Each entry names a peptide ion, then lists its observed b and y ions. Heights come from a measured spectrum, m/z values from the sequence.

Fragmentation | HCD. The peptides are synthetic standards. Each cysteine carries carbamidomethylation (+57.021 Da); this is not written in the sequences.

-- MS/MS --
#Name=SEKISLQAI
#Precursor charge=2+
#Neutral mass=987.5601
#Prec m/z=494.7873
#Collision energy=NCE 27
m/z (Th)  Rel. Int. %  assignment
132.102  83  y1
203.139  100  y2
217.082  26  b2
329.692  7  b6^2+
331.198  7  y3
345.177  9  b3
393.721  51  b7^2+
429.240  16  b8^2+
444.282  3  y4
458.261  23  b4
545.293  20  b5
658.377  41  b6
772.493  22  y7
786.436  57  b7
857.473  42  b8

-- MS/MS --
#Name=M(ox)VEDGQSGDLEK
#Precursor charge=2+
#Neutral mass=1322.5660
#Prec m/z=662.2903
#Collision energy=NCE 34
m/z (Th)  Rel. Int. %  assignment
147.113  43  y1
247.111  86  b2
276.155  22  y2
376.154  42  b3
389.239  38  y3
504.266  13  y4
561.288  41  y5
648.320  58  y6
776.378  11  y7
833.400  80  y8
948.427  100  y9
1077.469  100  y10
1176.538  11  y11

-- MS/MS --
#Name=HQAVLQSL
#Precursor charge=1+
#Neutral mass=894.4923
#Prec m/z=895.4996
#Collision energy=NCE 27
m/z (Th)  Rel. Int. %  assignment
266.125  71  b2
337.162  46  b3
347.193  5  y3
436.230  100  b4
460.277  6  y4
549.314  81  b5
630.382  8  y6
677.373  76  b6
758.441  7  y7
764.405  33  b7

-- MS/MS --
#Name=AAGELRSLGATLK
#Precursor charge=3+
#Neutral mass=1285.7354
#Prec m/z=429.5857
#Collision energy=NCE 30
m/z (Th)  Rel. Int. %  assignment
143.081  20  b2
147.113  22  y1
200.103  1  b3
260.197  11  y2
361.245  4  y3
423.264  2  y8^2+
479.806  20  y9^2+
489.303  4  y5
544.327  8  y10^2+
572.838  100  y11^2+
608.356  51  y12^2+
689.419  1  y7
855.468  2  b9

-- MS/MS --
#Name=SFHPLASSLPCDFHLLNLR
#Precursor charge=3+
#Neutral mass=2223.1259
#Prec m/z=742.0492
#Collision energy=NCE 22
m/z (Th)  Rel. Int. %  assignment
372.167  62  b3
642.830  25  y10^2+
742.888  38  y12^2+
926.991  100  y16^2+

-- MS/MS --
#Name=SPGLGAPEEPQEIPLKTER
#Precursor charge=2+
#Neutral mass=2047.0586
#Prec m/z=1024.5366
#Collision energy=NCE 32
m/z (Th)  Rel. Int. %  assignment
175.119  16  y1
185.092  5  b2
242.114  36  b3
304.162  3  y2
355.198  8  b4
405.209  13  y3
412.219  17  b5
483.256  36  b6
533.304  3  y4
605.843  26  y10^2+
709.352  3  b8
743.441  77  y6
783.412  41  y13^2+
818.931  11  y14^2+
838.394  13  b9
847.441  3  y15^2+
856.525  17  y7
903.983  5  y16^2+
932.494  4  y17^2+
981.021  10  y18^2+
985.568  4  y8
1210.679  97  y10
1339.722  18  y11
1565.817  100  y13
1636.854  4  y14
1693.875  16  y15

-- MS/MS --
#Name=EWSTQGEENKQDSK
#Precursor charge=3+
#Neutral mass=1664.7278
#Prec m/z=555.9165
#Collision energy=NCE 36
m/z (Th)  Rel. Int. %  assignment
147.113  19  y1
234.145  100  y2
316.129  2  b2
349.172  19  y3
360.188  5  y6^2+
424.709  2  y7^2+
477.230  21  y4
517.741  39  y9^2+
581.770  19  y10^2+
605.325  16  y5
632.294  22  y11^2+
675.810  33  y12^2+
719.368  19  y6
848.411  22  y7
977.453  10  y8
1034.475  58  y9
1162.533  5  y10

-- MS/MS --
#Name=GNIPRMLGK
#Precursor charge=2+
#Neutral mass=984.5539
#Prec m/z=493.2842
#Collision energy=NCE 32
m/z (Th)  Rel. Int. %  assignment
147.113  9  y1
172.072  54  b2
204.134  13  y2
285.156  4  b3
317.218  2  y3
351.210  14  y6^2+
407.752  8  y7^2+
448.259  2  y4
464.773  2  y8^2+
538.310  3  b5
604.360  3  y5
669.350  5  b6
701.413  100  y6
782.434  7  b7
814.497  8  y7
839.456  8  b8

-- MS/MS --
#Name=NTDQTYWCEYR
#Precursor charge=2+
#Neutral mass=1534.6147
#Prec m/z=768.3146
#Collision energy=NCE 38
m/z (Th)  Rel. Int. %  assignment
175.119  41  y1
216.098  60  b2
331.125  13  b3
338.182  72  y2
467.225  20  y3
560.231  2  b5
627.255  63  y4
813.335  100  y5
976.398  71  y6
1077.446  58  y7
1205.504  28  y8
1320.531  27  y9

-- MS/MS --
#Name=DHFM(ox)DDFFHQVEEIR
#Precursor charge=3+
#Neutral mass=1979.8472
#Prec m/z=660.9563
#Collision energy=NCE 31
m/z (Th)  Rel. Int. %  assignment
175.119  12  y1
253.093  100  b2
288.203  37  y2
400.162  25  b3
417.246  8  y3
455.741  30  y7^2+
529.275  7  y8^2+
546.288  21  y4
547.197  4  b4
602.809  12  y9^2+
604.727  8  b9^2+
645.357  47  y5
660.323  7  y10^2+
662.224  6  b5
668.756  11  b10^2+
717.836  7  y11^2+
773.415  62  y6
777.251  9  b6
782.812  5  b12^2+
791.354  12  y12^2+
847.333  3  b13^2+
864.888  21  y13^2+
910.474  51  y7
924.319  11  b7
1057.542  10  y8
1071.388  12  b8
1434.665  4  y11

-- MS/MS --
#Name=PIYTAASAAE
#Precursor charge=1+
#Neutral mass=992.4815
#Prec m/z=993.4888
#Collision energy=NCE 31
m/z (Th)  Rel. Int. %  assignment
211.144  100  b2
374.207  93  b3
475.255  58  b4
546.292  55  b5
617.329  50  b6
704.361  22  b7

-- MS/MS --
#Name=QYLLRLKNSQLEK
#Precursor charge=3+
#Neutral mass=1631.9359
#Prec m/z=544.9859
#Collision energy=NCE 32
m/z (Th)  Rel. Int. %  assignment
147.113  43  y1
259.153  1  y4^2+
276.155  16  y2
292.129  7  b2
389.239  11  y3
405.213  4  b3
423.738  2  y7^2+
480.280  2  y8^2+
517.298  8  y4
558.330  30  y9^2+
558.830  25  b9^2+
604.330  16  y5
614.872  57  y10^2+
622.859  1  b10^2+
671.414  100  y11^2+
718.373  31  y6
743.922  7  b12^2+
752.946  32  y12^2+
787.482  7  b6
846.468  6  y7
915.577  2  b7
959.552  3  y8

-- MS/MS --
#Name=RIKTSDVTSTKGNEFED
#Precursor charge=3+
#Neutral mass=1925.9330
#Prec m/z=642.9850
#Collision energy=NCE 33
m/z (Th)  Rel. Int. %  assignment
134.045  49  y1
263.087  23  y2
270.192  10  b2
293.687  4  b5^2+
351.201  48  b6^2+
398.287  14  b3
400.735  32  b7^2+
410.156  9  y3
451.259  12  b8^2+
494.775  6  b9^2+
499.335  6  b4
545.299  5  b10^2+
586.367  6  b5
609.346  14  b11^2+
637.857  10  b12^2+
694.878  23  b13^2+
701.394  54  b6
759.400  100  b14^2+
800.462  26  b7
832.934  62  b15^2+
838.358  7  y7
897.455  12  b16^2+
901.510  17  b8
939.405  11  y8
988.542  7  b9
1026.438  23  y9
1089.590  12  b10
1127.485  23  y10
1217.685  4  b11

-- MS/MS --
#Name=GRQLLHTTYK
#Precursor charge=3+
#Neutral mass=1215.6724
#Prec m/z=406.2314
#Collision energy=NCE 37
m/z (Th)  Rel. Int. %  assignment
147.113  36  y1
171.598  3  b3^2+
214.130  26  b2
310.176  29  y2
325.169  17  y5^2+
342.188  64  b3
353.211  31  b6^2+
403.735  13  b7^2+
411.224  12  y3
438.253  6  y7^2+
455.272  67  b4
512.271  14  y4
535.791  1  b9^2+
568.357  100  b5
649.330  4  y5
705.415  11  b6